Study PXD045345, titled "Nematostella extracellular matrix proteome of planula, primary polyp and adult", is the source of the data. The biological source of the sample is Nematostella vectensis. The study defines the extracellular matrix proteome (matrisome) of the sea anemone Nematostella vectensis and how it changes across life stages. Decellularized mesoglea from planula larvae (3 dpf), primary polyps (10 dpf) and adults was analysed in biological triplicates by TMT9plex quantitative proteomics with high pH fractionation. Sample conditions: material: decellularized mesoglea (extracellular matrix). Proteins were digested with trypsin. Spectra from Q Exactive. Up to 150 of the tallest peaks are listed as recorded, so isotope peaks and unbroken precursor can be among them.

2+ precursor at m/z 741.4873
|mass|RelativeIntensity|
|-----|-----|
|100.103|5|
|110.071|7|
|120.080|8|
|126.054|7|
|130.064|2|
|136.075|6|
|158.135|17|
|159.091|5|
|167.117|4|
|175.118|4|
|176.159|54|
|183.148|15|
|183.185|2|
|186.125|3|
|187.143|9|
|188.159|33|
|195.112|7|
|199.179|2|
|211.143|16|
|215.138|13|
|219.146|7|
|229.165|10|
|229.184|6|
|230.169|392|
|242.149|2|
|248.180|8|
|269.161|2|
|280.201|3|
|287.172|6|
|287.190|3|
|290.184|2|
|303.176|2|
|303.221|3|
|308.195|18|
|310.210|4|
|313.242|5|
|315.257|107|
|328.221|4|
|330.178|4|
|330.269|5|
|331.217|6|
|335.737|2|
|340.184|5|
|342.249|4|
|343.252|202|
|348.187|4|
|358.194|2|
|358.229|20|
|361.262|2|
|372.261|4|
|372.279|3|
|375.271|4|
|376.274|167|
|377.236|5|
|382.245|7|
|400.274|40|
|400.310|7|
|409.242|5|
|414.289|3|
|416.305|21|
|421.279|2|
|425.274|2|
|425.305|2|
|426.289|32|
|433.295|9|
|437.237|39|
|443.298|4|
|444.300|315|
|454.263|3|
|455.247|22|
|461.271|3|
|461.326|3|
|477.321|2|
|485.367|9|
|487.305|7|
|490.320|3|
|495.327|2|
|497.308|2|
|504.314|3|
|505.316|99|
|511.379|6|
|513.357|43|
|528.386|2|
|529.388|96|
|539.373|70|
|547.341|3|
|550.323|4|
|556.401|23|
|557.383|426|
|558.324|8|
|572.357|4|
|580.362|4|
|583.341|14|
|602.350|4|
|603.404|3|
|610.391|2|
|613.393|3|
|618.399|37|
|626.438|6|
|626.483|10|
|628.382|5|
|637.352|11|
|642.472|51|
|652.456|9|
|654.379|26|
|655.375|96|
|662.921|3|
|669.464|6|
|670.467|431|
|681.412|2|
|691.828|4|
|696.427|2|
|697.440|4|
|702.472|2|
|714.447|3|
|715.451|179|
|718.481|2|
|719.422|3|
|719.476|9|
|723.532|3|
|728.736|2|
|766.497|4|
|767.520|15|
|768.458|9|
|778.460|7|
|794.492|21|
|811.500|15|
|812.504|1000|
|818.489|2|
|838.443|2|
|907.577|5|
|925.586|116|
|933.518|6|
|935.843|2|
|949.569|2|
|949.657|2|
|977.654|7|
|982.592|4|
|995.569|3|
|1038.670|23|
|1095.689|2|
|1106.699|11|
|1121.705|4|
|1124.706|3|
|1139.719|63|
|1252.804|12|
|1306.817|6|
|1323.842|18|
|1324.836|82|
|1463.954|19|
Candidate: (tmt)-LTILPPIEK(tmt)
Match confidence: low
Other contenders: (tmt)-ITIIPPLEK(tmt) (low)
Mass alone cannot separate the I and L versions.
Peak labels under the best match: internal PP-CO 167.117 | internal LP-CO 183.148 | internal TI-CO 187.143 | internal PP 195.112 | internal LP 211.143 | internal TI 215.138 | intact tag 230.169 | internal LPP 308.195 | internal TIL-H2O 310.210 | a1 315.257 | internal TIL 328.221 | internal PIE 340.184 | b1 343.252 | y4^2 358.229 | y1 376.274 | a2 416.305 | internal ILPP 421.279 | internal TILP 425.274 | b2-H2O 426.289 | internal PPIE 437.237 | b2 444.300 | y2-H2O 487.305 | y2 505.316 | a3 529.388 | b3-H2O 539.373 | b3 557.383 | y3 618.399 | a4 642.472 | b4-H2O 652.456 | b4 670.467 | y4-H2O 697.440 | y4 715.451 | b5 767.520 | y5-H2O 794.492 | y5 812.504 | y6-H2O 907.577 | y6 925.586 | a7 949.657 | b7 977.654 | y7 1038.670 | b8 1106.699 | y8-H2O 1121.705 | y8 1139.719